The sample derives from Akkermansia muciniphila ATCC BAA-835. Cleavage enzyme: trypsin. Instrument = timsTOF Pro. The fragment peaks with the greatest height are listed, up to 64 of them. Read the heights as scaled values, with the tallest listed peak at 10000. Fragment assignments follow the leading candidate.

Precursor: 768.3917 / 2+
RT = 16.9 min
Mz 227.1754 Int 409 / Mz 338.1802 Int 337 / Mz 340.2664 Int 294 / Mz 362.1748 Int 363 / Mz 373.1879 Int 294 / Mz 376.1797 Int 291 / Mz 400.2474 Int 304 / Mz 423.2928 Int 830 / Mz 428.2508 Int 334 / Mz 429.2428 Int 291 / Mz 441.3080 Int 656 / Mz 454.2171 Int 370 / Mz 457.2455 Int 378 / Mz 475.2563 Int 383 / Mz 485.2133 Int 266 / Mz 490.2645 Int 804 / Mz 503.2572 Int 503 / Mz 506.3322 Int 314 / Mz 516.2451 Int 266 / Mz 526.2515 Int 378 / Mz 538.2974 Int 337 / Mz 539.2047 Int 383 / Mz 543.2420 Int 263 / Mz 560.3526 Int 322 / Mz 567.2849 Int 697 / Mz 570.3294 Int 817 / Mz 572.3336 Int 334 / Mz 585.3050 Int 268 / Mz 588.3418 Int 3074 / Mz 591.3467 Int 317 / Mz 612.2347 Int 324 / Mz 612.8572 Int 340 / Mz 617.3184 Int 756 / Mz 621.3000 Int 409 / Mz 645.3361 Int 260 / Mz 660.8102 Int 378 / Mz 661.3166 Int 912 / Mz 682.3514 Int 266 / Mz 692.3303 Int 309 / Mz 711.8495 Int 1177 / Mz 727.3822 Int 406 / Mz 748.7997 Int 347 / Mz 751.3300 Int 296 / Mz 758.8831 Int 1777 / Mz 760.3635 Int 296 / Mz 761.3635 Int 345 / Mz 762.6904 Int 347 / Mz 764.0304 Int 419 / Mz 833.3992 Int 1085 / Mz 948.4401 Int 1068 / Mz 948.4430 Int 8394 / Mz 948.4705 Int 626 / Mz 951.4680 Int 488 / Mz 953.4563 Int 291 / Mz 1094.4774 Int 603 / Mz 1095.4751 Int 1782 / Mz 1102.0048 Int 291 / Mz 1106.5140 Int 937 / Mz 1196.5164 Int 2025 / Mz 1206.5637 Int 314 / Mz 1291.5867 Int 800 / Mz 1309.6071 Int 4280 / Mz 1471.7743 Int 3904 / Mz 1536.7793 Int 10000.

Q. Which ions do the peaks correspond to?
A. y4 490.2645; y5 621.3000; y8 948.4430; y9 1095.4751; y10 1196.5164; y11 1309.6071; y12^2 711.8495; b2 227.1754; b4 441.3080; b5 588.3418; y11-H2O 1291.5867; b4-H2O 423.2928; b5-H2O 570.3294; internal LTM[Oxidation] 362.1748; internal ILTM[Oxidation] 475.2563

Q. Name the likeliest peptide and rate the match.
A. IILTM[Oxidation]PETMSVER (firm)

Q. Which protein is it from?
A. Cysteine synthase (Amuc_2014, B2UP53), residues 92 to 104.

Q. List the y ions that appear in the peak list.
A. y4, y5, y8, y9, y10, y11 and y12.